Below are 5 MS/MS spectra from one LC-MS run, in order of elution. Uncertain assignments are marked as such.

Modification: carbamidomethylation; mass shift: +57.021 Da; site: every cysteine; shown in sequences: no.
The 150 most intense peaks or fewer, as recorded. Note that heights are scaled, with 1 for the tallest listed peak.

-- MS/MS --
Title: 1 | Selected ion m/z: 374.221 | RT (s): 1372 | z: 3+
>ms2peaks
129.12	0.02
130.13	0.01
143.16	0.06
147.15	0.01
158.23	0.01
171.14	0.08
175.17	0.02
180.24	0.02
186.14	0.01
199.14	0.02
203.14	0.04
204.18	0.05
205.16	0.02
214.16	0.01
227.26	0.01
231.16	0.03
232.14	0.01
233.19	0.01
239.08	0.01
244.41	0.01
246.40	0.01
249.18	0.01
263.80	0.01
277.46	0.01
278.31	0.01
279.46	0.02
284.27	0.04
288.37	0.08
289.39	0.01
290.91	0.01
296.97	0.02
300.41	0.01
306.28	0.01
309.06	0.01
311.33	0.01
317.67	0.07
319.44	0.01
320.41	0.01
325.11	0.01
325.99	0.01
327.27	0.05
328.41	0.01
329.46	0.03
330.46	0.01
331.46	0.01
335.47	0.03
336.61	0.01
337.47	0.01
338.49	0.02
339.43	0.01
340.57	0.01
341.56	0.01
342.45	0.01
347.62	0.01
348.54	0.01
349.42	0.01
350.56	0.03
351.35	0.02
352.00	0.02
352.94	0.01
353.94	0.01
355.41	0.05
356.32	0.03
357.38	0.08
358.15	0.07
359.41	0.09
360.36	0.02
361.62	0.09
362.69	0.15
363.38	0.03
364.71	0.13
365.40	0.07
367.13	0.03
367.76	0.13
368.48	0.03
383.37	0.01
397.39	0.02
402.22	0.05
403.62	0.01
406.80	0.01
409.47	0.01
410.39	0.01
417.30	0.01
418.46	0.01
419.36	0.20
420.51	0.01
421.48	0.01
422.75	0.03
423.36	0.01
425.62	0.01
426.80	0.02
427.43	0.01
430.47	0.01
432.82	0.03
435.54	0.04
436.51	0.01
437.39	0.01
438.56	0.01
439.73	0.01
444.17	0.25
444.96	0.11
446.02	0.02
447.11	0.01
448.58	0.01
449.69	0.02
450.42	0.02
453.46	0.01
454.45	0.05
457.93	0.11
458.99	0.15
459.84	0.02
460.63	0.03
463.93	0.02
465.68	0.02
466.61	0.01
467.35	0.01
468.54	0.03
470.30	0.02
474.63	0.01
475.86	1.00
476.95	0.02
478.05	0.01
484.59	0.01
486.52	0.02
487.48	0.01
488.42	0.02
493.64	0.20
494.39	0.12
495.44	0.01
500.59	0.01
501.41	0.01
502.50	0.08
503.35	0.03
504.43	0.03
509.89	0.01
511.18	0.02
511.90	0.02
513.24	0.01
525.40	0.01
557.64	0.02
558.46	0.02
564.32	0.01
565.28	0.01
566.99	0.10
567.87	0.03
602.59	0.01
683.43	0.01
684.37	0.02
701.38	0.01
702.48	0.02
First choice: AVLIAGHPGTGK (confident)
Mods: none
Assignments: 475.86 -> y10²⁺; 419.36 -> y9²⁺; 362.69 -> y8²⁺; 171.14 -> b2; 204.18 -> y2; 284.27 -> b3; 397.39 -> b4

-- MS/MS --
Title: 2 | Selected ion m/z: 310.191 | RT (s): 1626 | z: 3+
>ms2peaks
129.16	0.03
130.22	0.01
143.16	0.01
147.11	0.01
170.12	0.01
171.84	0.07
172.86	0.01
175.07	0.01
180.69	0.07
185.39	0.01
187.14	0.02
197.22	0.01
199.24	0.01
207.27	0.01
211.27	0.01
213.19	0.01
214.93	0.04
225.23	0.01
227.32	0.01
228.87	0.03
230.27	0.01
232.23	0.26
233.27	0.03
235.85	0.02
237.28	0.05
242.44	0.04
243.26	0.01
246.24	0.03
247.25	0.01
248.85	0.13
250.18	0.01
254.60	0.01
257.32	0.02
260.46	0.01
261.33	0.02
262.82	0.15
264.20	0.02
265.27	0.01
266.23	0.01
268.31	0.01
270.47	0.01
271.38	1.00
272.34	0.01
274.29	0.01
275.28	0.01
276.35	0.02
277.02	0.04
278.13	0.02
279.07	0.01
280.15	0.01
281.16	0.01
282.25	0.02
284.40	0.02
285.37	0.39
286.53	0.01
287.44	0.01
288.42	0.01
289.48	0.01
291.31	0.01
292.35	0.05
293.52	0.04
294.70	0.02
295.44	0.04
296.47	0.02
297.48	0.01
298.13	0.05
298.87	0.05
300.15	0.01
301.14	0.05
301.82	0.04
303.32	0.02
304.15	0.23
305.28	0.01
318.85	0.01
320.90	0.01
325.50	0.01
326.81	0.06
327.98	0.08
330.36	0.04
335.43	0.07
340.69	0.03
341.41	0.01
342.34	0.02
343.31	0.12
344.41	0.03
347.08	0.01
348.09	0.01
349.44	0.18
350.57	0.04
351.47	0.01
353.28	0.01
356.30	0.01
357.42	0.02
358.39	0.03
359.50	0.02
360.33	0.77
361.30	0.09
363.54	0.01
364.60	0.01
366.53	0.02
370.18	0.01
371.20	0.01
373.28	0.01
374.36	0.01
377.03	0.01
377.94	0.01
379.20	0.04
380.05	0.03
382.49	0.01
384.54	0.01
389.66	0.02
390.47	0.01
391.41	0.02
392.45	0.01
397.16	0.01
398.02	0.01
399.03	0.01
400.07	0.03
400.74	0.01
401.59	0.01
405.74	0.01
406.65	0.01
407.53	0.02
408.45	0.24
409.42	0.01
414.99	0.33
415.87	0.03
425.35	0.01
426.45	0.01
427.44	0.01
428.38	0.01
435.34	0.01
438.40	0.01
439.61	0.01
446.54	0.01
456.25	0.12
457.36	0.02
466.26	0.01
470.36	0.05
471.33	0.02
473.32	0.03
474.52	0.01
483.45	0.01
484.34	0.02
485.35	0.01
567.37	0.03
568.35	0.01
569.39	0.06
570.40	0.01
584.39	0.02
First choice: IGRLEGGVK (likely) / GDIIGLKGR (unlikely)
Assignments, assuming the first: 360.33 -> y4; 285.37 -> b5²⁺; 408.45 -> y8²⁺; 343.31 -> y4-NH3; 361.30 -> y4+i; 569.39 -> b5; 246.24 -> y2; 570.40 -> b5+i

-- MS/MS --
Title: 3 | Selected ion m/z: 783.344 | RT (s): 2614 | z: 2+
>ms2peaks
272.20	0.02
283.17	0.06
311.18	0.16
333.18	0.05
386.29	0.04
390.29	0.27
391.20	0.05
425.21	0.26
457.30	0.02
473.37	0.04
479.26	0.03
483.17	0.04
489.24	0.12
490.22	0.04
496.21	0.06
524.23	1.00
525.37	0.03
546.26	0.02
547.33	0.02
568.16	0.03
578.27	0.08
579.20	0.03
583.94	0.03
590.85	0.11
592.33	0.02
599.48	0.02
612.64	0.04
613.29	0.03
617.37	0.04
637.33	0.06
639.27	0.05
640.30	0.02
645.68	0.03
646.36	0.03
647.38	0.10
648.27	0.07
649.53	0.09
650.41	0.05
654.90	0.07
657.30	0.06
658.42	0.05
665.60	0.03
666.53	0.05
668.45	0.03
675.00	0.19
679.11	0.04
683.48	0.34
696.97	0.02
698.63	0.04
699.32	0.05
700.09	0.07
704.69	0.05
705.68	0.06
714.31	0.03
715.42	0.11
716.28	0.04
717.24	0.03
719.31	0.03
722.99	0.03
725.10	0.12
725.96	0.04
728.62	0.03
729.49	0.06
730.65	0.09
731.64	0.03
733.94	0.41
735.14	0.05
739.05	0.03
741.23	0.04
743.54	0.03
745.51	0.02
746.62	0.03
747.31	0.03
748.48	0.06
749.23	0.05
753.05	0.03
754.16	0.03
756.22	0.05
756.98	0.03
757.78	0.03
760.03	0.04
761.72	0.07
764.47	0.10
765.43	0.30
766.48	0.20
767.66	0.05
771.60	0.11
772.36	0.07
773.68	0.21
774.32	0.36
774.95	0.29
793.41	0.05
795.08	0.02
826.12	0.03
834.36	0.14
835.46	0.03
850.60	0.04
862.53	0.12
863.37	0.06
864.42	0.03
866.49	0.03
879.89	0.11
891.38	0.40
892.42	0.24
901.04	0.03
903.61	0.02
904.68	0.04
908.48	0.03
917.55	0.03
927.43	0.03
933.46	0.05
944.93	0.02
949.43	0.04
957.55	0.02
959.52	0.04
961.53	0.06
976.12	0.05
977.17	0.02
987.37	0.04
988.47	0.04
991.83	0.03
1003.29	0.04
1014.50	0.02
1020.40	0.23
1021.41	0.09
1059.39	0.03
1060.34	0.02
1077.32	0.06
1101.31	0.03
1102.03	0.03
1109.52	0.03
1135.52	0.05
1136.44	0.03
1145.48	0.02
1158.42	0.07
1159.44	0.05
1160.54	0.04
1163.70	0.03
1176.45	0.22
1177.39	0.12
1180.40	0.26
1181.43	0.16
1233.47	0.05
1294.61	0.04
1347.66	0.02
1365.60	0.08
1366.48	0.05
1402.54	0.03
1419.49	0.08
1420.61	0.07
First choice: VTGQCEGGCQVGWK (confident)
Mods: only the fixed ones
Assignments: 733.94 -> y13²⁺; 891.38 -> y8; 774.32 -> p-H2O²⁺; 683.48 -> y12²⁺; 390.29 -> y3; 1180.40 -> y10; 892.42 -> y8+i; 1020.40 -> y9; 1176.45 -> b11; 1181.43 -> y10+i; 834.36 -> y7; 1177.39 -> b11+i; 489.24 -> y4; 590.85 -> y10²⁺; 647.38 -> a6; 1021.41 -> y9+i; 1419.49 -> b13; 1365.60 -> y12; 1420.61 -> b13+i; 1158.42 -> b11-H2O; 657.30 -> b6-H2O; 1077.32 -> b10; 1366.48 -> y12+i; 391.20 -> y3+i; 333.18 -> y2; 1233.47 -> b12; 490.22 -> y4+i; 617.37 -> y5; 835.46 -> y7+i; 714.31 -> b7-H2O; 1402.54 -> b13-NH3; 1059.39 -> b10-H2O; 546.26 -> b5

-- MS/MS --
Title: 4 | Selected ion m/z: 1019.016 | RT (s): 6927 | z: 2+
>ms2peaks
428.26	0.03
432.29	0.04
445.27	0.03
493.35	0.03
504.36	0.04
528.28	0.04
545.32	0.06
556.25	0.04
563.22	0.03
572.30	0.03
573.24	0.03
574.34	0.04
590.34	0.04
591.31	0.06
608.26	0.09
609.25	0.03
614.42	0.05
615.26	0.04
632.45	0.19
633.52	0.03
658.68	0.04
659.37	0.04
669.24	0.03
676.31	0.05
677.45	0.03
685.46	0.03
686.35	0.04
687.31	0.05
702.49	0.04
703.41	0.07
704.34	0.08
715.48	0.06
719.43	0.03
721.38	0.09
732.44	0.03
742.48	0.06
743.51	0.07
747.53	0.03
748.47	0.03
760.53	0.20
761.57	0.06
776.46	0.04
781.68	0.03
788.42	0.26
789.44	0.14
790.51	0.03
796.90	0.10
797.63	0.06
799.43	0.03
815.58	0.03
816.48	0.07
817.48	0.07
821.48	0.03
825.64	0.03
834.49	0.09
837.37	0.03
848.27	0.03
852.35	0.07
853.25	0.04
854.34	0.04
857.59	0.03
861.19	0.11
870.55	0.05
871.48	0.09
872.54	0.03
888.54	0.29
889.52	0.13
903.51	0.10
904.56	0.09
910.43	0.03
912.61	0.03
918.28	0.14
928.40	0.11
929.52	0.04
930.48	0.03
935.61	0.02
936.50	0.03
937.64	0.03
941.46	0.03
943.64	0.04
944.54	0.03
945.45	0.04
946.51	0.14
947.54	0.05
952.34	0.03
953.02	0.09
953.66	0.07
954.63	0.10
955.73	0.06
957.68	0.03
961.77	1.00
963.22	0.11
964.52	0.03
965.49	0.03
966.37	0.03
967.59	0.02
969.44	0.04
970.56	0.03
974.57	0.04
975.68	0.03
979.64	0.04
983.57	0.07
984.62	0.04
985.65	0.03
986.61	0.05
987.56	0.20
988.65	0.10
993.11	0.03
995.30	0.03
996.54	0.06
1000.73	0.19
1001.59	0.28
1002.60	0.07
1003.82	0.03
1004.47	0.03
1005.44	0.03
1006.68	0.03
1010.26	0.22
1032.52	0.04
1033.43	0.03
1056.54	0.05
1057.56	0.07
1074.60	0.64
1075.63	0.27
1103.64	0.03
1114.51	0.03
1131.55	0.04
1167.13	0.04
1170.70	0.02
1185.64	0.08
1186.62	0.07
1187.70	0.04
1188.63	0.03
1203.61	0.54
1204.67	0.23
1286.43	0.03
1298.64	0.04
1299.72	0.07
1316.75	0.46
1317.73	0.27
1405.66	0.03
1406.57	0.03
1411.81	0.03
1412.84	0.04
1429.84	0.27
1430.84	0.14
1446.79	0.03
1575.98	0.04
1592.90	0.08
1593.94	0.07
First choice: DSNQYLLESVQQSLERK (confident)
Mods: none
Assignments: 961.77 -> y16²⁺; 1074.60 -> y9; 1203.61 -> y10; 1316.75 -> y11; 888.54 -> y7; 1429.84 -> y12; 1317.73 -> y11+i; 1075.63 -> y9+i; 1204.67 -> y10+i; 1010.26 -> p-H2O²⁺; 760.53 -> y6; 987.56 -> y8; 632.45 -> y5; 1430.84 -> y12+i; 918.28 -> y15²⁺; 889.52 -> y7+i; 861.19 -> y14²⁺; 988.65 -> y8+i; 796.90 -> y13²⁺; 608.26 -> b5; 871.48 -> y7-NH3; 721.38 -> b6; 834.49 -> b7; 1592.90 -> y13; 1185.64 -> y10-H2O; 704.34 -> b6-NH3; 817.48 -> b7-NH3; 1057.56 -> y9-NH3; 1299.72 -> y11-NH3; 1593.94 -> y13+i; 816.48 -> b7-H2O; 703.41 -> b6-H2O; 761.57 -> y6+i; 545.32 -> y4; 591.31 -> b5-NH3; 742.48 -> y6-H2O; 614.42 -> y5-H2O; 870.55 -> y7-H2O; 1412.84 -> y12-NH3; 1032.52 -> b9-H2O; 1131.55 -> b10-H2O; 945.45 -> b8-H2O; 432.29 -> y3; 590.34 -> b5-H2O; 872.54 -> y7-NH3+i; 633.52 -> y5+i; 609.25 -> b5+i; 445.27 -> b4; 428.26 -> b4-NH3; 1411.81 -> y12-H2O; 1406.57 -> b12+i; 1405.66 -> b12

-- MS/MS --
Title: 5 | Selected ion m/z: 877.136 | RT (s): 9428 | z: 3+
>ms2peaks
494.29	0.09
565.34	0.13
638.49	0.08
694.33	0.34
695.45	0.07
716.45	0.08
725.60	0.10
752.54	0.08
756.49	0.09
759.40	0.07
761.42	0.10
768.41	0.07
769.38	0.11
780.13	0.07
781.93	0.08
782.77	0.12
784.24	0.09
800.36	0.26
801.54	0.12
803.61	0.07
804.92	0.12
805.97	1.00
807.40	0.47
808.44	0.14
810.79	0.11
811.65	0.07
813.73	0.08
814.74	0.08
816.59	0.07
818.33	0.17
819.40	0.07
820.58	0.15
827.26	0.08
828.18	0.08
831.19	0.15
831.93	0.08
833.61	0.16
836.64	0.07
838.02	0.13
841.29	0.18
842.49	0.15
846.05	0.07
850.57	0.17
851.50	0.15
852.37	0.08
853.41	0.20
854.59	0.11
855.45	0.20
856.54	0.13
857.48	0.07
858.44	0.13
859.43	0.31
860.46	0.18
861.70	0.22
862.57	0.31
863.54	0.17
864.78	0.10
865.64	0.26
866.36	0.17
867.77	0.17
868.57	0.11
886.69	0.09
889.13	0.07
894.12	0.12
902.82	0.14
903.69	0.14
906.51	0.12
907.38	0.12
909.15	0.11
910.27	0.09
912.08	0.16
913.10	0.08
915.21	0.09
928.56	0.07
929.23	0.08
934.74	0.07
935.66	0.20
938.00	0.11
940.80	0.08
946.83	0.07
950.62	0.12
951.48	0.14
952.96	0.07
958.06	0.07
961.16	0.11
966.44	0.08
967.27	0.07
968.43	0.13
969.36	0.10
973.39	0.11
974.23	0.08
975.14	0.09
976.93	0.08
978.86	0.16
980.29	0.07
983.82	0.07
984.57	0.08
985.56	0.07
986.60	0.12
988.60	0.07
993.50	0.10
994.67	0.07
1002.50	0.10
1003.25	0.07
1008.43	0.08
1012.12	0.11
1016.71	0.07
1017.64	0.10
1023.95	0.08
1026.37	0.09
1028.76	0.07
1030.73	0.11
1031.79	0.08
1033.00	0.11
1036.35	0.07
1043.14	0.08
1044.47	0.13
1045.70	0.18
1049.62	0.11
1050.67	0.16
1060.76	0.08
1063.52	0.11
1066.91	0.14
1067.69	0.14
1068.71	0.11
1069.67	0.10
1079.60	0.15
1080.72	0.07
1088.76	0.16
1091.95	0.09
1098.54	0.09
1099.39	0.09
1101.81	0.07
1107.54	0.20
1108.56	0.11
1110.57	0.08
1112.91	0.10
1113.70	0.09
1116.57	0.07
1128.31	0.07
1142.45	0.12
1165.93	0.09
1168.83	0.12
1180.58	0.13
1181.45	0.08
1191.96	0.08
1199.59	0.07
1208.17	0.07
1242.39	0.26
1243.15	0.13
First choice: LSVGPQTWVVLNDINSVLEAM[+15.9949]VTK (confident)
Mods: oxidation on M21
Assignments: 807.40 -> y7; 694.33 -> y6; 862.57 -> b16²⁺; 1107.54 -> y10; 1088.76 -> y19²⁺; 912.08 -> b17²⁺; 1067.69 -> b10; 808.44 -> y7+i; 1180.58 -> b11; 565.34 -> y5; 968.43 -> b9 or b18²⁺; 906.51 -> y8; 1108.56 -> y10+i; 993.50 -> y9; 725.60 -> y13²⁺; 494.29 -> y4; 781.93 -> y14²⁺; 1181.45 -> b11+i; 994.67 -> y9+i; 695.45 -> y6+i

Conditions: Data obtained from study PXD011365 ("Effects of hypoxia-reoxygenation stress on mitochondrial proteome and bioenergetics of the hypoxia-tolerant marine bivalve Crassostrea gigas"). This sample is of Magallana gigas origin. Experimental condition: material: gill mitochondria; extract: phosphoprotein-enriched mitochondrial proteins. Digestion of the proteins employed trypsin. MS/MS fragmentation: CID. Fragment tolerance: 0.5 m/z.